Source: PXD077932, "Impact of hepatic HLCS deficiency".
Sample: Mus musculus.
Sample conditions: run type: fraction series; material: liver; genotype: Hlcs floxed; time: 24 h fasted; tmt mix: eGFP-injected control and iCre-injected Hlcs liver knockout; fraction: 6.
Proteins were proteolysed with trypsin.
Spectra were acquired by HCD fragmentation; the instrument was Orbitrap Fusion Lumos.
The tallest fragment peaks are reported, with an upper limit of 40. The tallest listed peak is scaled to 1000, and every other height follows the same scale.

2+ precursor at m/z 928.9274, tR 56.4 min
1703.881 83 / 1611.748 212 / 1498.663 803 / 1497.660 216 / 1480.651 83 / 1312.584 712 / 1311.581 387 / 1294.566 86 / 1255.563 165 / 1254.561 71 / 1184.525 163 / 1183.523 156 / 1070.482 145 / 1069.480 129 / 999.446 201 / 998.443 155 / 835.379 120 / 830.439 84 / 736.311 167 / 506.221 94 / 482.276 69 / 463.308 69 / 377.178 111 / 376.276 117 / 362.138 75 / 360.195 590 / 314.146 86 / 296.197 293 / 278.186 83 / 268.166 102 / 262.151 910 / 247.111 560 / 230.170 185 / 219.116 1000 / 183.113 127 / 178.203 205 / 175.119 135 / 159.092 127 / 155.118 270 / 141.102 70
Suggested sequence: M[+15.9949]VIWGANAYVTEEDSR - 99%
Molecular formula: C80H121N21O28S | Theoretical neutral mass: 1855.8411 Da | Mass error: -0.4 ppm | Share of listed intensity explained: 63% | Bond coverage: 13 of 15 | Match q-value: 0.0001 | From protein: Serine hydrolase BPHL (Bphl, Q8R164) | Species: Mus musculus | Measured neutral mass: 1855.840 Da
Peak labels: 159.092 -> imm. W, 175.119 -> y1, 183.113 -> b2-CH4SO, 219.116 -> a2, 247.111 -> b2, 262.151 -> y2, 296.197 -> b3-CH4SO, 314.146 -> GANA internal, 360.195 -> b3, 377.178 -> y3, 482.276 -> b4-CH4SO, 506.221 -> y4, 736.311 -> y6, 835.379 -> y7, 998.443 -> y8, 1069.480 -> y9, 1070.482 -> y9 iso1, 1183.523 -> y10, 1184.525 -> y10 iso1, 1254.561 -> y11, 1294.566 -> y12-NH3, 1311.581 -> y12, 1497.660 -> y13